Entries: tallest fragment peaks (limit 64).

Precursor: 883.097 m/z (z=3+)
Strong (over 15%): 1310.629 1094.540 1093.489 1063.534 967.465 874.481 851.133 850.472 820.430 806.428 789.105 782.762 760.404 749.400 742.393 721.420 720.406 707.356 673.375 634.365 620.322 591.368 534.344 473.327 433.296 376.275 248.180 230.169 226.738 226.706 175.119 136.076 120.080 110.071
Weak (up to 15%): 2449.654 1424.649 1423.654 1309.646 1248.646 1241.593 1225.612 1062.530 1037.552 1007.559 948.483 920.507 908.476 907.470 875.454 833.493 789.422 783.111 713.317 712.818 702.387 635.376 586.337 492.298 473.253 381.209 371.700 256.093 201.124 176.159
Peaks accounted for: 175.119 is y1 +R, 492.298 is y4 +GFI, 634.365 is y6 +AA, 749.400 is y7 +D, 820.430 is y8 +A, 948.483 is y9 +Q, 1062.530 is y10 +N, 1225.612 is y11 +Y, 473.253 is b2 +(+229.16)-QD, 586.337 is b3 +I, 673.375 is b4 +S, 760.404 is b5 +S, 907.470 is b6 +F, 742.393 is b5-H2O, 120.080 is imm. F, 136.076 is imm. Y, 230.169 is whole tag, 635.376 is y6 13C
Hits: {"(+229.16)-QDISSFEGSEIYNQADAAGFIR": "99%"}
Modifications: a TMT 6/10/11-plex tag on the N-terminus | Chemical formula: C113[13C]4H176N29[15N]O40 | Calculated monoisotopic mass: 2646.2765 Da | Share of listed intensity explained: 32% | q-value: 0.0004 | Neutral mass: 2646.269 Da | Stretches of unproven order: Q1-D2, E7-I11, G19-I21

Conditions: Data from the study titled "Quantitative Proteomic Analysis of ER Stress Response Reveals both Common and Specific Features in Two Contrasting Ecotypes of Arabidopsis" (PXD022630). The sample originates from Arabidopsis thaliana. Experimental condition: material: whole seedlings. Cleavage enzyme: trypsin. Precursors were fragmented using HCD; instrument: Q Exactive.